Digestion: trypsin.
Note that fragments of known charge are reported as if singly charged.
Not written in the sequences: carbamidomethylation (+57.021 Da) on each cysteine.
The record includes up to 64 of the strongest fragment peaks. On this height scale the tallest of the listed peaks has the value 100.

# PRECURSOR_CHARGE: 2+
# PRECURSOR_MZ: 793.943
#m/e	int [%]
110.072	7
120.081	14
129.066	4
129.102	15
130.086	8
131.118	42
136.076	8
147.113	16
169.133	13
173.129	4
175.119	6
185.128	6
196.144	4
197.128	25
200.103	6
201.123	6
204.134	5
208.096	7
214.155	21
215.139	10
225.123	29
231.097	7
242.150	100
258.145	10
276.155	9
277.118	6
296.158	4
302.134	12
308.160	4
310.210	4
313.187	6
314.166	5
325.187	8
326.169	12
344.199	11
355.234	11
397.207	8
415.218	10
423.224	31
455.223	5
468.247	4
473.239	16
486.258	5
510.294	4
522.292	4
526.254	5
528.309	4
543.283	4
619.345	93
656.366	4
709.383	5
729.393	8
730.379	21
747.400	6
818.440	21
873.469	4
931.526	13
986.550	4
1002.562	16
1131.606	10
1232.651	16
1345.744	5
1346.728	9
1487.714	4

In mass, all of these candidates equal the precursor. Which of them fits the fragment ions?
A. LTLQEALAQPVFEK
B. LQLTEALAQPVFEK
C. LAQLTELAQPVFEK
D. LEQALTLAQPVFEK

It is B, LQLTEALAQPVFEK.

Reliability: near certain
Ion assignments: 242.15 is b2 | 619.35 is y5 | 423.22 is y3 | 225.12 is b2-NH3 | 197.13 is int(PV) | 730.38 is y6-NH3 | 818.44 is y7 | 214.16 is a2 | 1002.56 is y9 | 147.11 is y1 | 473.24 is int(PVFE) | 1232.65 is y11 | 129.10 is y1-H2O | 120.08 is imm F | 931.53 is y8 | 169.13 is int(PV-CO) | 302.13 is int(TEA) | 355.23 is b3 | 344.20 is int(PVF) | 415.22 is int(LTEA) | 1131.61 is y10 | 258.15 is y2-H2O | 215.14 is int(LT) | 276.16 is y2 | 130.09 is y1-NH3 | 729.39 is y6-H2O | 325.19 is int(QPV) | 231.10 is int(TE) | 185.13 is int(AL) | 277.12 is int(FE) | 313.19 is int(LAQ) | 200.10 is int(AQ) | 747.40 is y6 | 1345.74 is y12 | 522.29 is y4 | 656.37 is b6